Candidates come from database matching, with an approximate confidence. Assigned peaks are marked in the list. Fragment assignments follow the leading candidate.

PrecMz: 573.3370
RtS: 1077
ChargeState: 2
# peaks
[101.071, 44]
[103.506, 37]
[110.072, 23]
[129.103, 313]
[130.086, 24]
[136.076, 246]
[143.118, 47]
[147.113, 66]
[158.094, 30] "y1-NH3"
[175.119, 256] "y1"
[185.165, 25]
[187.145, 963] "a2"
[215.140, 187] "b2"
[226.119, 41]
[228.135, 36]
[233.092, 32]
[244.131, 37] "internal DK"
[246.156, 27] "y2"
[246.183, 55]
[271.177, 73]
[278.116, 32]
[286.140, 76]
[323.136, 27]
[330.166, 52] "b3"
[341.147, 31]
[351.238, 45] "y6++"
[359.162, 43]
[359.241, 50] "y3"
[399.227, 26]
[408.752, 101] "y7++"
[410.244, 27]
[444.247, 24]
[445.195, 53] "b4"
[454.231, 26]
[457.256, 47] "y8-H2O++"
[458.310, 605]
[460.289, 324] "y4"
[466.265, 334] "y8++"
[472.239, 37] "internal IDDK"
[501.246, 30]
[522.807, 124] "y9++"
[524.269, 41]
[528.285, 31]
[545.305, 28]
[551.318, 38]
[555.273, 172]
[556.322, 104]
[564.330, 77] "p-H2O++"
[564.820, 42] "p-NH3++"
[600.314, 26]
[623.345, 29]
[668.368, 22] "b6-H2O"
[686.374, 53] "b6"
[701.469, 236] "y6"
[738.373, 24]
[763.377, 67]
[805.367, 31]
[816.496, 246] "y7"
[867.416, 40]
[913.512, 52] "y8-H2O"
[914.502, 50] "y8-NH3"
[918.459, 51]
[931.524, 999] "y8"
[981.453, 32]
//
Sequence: TIDDKITLAR (90%)
PTMs: none; Calculated mass: 1144.6452 Da; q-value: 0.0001; Protein match: 2-phospho-L-lactate transferase (cofD, Q6M067); Organism: Methanococcus maripaludis

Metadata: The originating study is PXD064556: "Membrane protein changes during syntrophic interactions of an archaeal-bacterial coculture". Species listed for the study: Nitratidesulfovibrio vulgaris str. Hildenborough and Methanococcus maripaludis S2. Conditions of this sample: treatment: monoculture; material: whole cells; medium: CCMA medium, anaerobic, 37 °C; time: stationary phase. The digest was prepared with trypsin. The measurements used Orbitrap Exploris 480 as the mass spectrometer and HCD for fragmentation.